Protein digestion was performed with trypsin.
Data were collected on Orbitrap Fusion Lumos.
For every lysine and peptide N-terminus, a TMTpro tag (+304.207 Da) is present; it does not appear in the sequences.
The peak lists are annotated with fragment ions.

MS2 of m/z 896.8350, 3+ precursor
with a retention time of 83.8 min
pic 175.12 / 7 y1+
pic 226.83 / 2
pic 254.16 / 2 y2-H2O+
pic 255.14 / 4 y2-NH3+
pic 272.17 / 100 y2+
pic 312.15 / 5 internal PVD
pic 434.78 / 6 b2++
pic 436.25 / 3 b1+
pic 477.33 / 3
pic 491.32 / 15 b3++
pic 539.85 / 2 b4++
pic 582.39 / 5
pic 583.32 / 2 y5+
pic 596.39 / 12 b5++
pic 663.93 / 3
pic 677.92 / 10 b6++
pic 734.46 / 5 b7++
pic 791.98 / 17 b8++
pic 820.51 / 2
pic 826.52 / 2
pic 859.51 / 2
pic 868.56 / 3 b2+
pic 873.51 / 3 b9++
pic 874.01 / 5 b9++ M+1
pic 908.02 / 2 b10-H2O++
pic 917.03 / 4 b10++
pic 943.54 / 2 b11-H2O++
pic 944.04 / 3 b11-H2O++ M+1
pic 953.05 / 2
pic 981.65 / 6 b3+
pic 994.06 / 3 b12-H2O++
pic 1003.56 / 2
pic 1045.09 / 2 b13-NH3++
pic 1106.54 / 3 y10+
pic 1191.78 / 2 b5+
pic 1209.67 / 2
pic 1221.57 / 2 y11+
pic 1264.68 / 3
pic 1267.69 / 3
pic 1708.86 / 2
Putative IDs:
1) MKLPIYLDYSATTPVDPR (prob. 99%)
Modifications: only the fixed ones
Chemical formula: C111[13C]14H200N24[15N]4O34S
Mass error: -0.8 ppm
Share of listed intensity explained: 87%
Neutral mass: 2687.483 Da
Order taken from the database: A11-T13, P14-D16